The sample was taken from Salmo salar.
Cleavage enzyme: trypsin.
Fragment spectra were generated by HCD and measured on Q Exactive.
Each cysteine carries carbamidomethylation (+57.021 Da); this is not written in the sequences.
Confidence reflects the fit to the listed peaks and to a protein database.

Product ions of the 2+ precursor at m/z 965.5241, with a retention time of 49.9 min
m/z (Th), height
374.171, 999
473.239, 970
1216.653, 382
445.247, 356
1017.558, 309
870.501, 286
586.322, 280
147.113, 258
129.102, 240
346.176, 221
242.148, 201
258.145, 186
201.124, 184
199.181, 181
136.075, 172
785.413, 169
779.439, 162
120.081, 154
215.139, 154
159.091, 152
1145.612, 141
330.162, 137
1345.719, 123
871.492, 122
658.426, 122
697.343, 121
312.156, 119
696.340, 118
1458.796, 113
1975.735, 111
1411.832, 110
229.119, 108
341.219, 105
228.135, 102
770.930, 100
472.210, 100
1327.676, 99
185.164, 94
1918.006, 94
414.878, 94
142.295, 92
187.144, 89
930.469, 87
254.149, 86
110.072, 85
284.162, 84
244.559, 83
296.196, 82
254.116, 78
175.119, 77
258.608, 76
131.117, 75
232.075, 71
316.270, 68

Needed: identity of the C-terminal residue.
Lysine, written K.

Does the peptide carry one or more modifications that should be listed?
Yes, as follows: cyclisation to pyroglutamate on the N-terminus.

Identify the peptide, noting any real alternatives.
[Gln->pyro-Glu]-QYVVLQAQFPDRLLEK
Assignment confidence: confident

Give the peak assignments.
147.113	y_1
658.426	y_5
870.501	y_7
1017.558	y_8
1145.612	y_9
1216.653	y_10
374.171	b_3
473.239	b_4
586.322	b_5
785.413	b_7
129.102	y_1-H2O
258.145	y_2-H2O
1327.676	y_11-NH3
697.343	b_6-NH3
346.176	a_3
445.247	a_4
242.148	internal-LQ
341.219	internal-VLQ
120.081	imm F
136.075	imm Y